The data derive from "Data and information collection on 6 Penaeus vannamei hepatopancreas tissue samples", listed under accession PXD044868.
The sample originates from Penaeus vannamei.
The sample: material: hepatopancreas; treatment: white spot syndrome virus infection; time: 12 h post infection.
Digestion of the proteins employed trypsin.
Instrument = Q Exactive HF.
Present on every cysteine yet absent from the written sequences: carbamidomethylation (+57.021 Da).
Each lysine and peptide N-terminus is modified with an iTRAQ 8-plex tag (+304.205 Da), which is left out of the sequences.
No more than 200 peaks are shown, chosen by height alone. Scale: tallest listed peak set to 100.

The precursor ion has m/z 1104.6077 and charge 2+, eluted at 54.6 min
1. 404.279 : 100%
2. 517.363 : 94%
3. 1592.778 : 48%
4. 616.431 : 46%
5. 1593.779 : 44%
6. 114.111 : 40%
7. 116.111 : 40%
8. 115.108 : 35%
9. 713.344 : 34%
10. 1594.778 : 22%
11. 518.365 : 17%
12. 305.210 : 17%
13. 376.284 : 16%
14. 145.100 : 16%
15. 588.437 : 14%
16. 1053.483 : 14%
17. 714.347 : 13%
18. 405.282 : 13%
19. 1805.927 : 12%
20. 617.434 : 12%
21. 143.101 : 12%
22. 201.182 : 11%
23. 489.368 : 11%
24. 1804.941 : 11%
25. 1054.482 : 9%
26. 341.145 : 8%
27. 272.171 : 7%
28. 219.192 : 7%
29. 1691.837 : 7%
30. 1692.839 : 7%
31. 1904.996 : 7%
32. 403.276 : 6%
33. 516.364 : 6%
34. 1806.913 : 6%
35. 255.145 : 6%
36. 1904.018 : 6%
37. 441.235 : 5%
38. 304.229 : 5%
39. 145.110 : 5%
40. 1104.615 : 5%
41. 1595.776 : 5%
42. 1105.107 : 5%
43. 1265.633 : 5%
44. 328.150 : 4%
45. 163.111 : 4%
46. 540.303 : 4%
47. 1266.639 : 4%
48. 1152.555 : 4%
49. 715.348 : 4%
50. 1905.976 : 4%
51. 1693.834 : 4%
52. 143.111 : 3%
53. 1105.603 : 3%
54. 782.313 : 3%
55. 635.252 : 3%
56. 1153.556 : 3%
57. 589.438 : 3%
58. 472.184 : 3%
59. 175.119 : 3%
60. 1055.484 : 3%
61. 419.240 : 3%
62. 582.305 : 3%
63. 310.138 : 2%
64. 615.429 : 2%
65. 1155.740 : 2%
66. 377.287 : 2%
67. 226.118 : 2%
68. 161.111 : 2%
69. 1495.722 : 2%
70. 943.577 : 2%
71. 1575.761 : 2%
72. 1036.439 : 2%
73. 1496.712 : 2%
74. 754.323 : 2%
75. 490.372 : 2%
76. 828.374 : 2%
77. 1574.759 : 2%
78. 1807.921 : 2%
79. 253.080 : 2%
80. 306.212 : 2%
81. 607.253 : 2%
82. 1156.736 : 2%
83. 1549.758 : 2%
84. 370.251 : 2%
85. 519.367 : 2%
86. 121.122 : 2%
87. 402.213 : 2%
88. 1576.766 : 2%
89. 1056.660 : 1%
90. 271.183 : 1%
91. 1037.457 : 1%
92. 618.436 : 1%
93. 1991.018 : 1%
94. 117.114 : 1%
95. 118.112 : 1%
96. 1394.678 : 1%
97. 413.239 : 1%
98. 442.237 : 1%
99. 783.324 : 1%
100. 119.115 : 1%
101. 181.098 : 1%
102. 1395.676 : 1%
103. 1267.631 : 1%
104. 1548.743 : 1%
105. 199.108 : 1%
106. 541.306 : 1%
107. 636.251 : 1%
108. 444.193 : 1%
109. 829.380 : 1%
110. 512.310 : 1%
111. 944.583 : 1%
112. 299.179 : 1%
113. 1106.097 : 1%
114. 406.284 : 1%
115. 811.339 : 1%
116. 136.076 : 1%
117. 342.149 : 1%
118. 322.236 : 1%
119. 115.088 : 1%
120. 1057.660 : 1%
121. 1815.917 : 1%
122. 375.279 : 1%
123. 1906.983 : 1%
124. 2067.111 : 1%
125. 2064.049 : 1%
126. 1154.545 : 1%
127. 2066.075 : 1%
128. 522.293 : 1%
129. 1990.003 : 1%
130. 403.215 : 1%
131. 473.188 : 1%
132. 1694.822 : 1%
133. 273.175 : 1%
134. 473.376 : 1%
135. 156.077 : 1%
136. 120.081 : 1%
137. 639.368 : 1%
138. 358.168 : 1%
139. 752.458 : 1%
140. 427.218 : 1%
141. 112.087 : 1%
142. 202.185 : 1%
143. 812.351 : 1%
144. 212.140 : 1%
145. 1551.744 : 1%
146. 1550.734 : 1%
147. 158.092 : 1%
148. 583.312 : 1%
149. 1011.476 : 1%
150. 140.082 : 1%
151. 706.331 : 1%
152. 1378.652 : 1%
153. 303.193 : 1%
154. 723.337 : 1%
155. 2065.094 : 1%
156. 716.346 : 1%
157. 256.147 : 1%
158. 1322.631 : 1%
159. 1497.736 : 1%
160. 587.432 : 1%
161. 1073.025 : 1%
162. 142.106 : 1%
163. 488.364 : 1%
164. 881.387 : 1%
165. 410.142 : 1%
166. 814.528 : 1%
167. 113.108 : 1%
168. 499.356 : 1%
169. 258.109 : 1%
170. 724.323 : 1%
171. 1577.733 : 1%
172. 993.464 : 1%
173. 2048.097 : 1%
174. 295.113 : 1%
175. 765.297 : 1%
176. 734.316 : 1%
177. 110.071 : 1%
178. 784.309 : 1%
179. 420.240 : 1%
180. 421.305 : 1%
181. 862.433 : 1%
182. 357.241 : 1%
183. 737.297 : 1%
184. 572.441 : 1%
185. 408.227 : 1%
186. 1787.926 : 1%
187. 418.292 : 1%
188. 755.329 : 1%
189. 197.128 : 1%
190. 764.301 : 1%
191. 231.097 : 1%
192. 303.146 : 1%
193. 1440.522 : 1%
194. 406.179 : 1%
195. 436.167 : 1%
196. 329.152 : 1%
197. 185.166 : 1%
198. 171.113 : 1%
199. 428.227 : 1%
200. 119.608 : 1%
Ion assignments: b_1 (404.28) | b_2 (517.36) | y_13 (1592.78) | b_3 (616.43) | y_13 13C (1593.78) | tag reporter (114.11) | tag reporter (116.11) | tag reporter (115.11) | y_5 (713.34) | y_13 13C2 (1594.78) | b_2 13C (518.37) | tag ion (305.21) | a_1 (376.28) | a_3 (588.44) | y_8 (1053.48) | y_5 13C (714.35) | b_1 13C (405.28) | b_3 13C (617.43) | a_2 (489.37) | y_15 (1804.94) | y_8 13C (1054.48) | int PQD (341.15) | y_2 (272.17) | y_14 (1691.84) | y_14 13C (1692.84) | y_2-NH3 (255.15) | int PTEI (441.24) | y_13 13C3 (1595.78) | y_10 (1265.63) | int PTE (328.15) | int PTEIV (540.30) | y_10 13C (1266.64) | y_9 (1152.56) | y_5 13C2 (715.35) | y_14 13C2 (1693.83) | int PQDMYF (782.31) | int PQDMY (635.25) | y_9 13C (1153.56) | a_3 13C (589.44) | int PQDM (472.18) | y_1 (175.12) | y_8 13C2 (1055.48) | y_3 (419.24) | y_4 (582.31) | int PTE-H2O (310.14) | b_8 (1155.74) | a_1 13C (377.29) | int PQ (226.12) | y_12 (1495.72) | b_6 (943.58) | y_13-NH3 (1575.76) | a_2 13C (490.37) | y_6 (828.37) | y_13-H2O (1574.76) | tag ion 13C (306.21) | b_8 13C (1156.74) | b_2 13C2 (519.37) | tag reporter (121.12) | y_3-NH3 (402.21) | y_13-NH3 13C (1576.77) | b_7 (1056.66) | b_3 13C2 (618.44) | tag reporter (117.11) | tag reporter (118.11) | y_11 (1394.68) | int PTEI 13C (442.24) | tag reporter (119.12) | int PT-H2O (181.10) | y_11 13C (1395.68) | int PT (199.11) | int PTEIV 13C (541.31) | int PQDMY 13C (636.25) | y_6 13C (829.38) | b_6 13C (944.58) | b_1 13C2 (406.28) | y_6-NH3 (811.34) | Imm-Y (136.08) | int PQD 13C (342.15) | b_7 13C (1057.66) | y_3-NH3 13C (403.22) | int PQDM 13C (473.19) | y_2 13C (273.18) | int VPTE (427.22) | Imm-R-NH3 (112.09) | y_1-NH3 (158.09) | y_4 13C (583.31) | y_5 13C3 (716.35) | y_2-NH3 13C (256.15) | b_5 (814.53) | tag reporter (113.11) | b_2-H2O (499.36) | int MY (295.11) | y_3 13C (420.24) | int VP (197.13) | int TE (231.10) | int PTE 13C (329.15) | int PT-CO (171.11)
Putative peptide: VLVPTEIVPQDMYFPR
Assignment confidence: 99%
Modifications: only the fixed ones
Formula: C96[13C]7H162N23[15N]O27S
Backbone bonds with an ion: 14 of 15
Neutral mass: 2207.201 Da